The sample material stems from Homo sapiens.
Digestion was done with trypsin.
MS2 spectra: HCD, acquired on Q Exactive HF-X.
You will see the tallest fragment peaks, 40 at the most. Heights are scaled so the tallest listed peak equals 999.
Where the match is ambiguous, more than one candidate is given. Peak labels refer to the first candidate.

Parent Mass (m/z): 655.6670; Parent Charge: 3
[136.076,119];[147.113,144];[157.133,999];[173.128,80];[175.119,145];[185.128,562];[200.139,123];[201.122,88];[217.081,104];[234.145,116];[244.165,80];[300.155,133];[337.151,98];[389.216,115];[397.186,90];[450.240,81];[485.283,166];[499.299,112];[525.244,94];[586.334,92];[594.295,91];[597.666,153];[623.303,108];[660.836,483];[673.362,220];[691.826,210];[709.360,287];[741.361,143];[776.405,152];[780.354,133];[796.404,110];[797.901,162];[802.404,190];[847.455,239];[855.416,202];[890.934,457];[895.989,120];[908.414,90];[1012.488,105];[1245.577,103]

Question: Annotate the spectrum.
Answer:
| m/z | ion |
|---|---|
| 147.113 | y(1) +K |
| 234.145 | y(2) +S |
| 337.151 | y(3) +C |
| 450.240 | y(4) +L |
| 780.354 | y(7) +SNE |
| 908.414 | y(8) +Q |
| 1245.577 | y(11) +SHI |
| 623.303 | y(11)++ |
| 691.826 | y(12)++ +H |
| 741.361 | y(13)++ +V |
| 797.901 | y(14)++ +L |
| 855.416 | y(15)++ +D |
| 890.934 | y(16)++ +A |
| 594.295 | y(16)+++ |
| 185.128 | b(2) +AL |
| 157.133 | a(2) |
| 300.155 | int LAD |

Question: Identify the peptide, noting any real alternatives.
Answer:
1) ALADLVHSHIQSNELCSK | 99%
Likely co-fragmented peptide: SSPPLRTPDVLESSGPAVR (3+), giving y(1) 175.119, y(5) 499.299, y(6) 586.334, y(7) 673.362, y(8) 802.404